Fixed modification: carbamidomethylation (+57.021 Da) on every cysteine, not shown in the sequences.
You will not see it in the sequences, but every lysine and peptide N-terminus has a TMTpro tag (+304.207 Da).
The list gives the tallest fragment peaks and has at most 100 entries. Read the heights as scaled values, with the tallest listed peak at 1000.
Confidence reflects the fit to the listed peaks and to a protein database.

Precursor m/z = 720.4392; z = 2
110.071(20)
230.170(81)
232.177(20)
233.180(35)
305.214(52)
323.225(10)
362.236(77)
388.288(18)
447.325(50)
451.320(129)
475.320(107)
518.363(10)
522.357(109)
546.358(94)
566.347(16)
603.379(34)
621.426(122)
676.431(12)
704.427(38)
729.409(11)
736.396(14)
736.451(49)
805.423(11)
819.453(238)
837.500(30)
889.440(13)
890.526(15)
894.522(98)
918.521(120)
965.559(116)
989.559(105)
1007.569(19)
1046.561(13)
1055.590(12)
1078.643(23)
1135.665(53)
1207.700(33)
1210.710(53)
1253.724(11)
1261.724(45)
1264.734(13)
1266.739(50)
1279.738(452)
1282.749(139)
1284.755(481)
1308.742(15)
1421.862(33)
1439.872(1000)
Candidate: GLAGEIGSK
Probability correct: 95%
Chemical formula: C51[13C]14H112N12[15N]4O19; Calculated mass: 1438.8641 Da; Intensity explained: 45%; Bond coverage: 5 of 8; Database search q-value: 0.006; Precursor neutral mass: 1438.864 Da; Stretches of unproven order: E5-S8
Fragment ions: 305.214 = tag ion, 362.236 = b1, 447.325 = a2, 451.320 = y1, 475.320 = b2, 518.363 = a3, 546.358 = b3, 603.379 = b4, 837.500 = y5, 894.522 = y6, 965.559 = y7, 989.559 = b8, 1078.643 = y8, 1439.872 = precursor

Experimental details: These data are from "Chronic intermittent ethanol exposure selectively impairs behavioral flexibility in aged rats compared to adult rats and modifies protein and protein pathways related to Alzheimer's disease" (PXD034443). The sample was sourced from Rattus norvegicus. Recorded for this sample: material: hippocampus; time: young adult (8 weeks old at start); tmt mix: ethanol gavage and water gavage rats; fraction: 4. Proteins were digested with trypsin. Spectrometer: Q Exactive HF.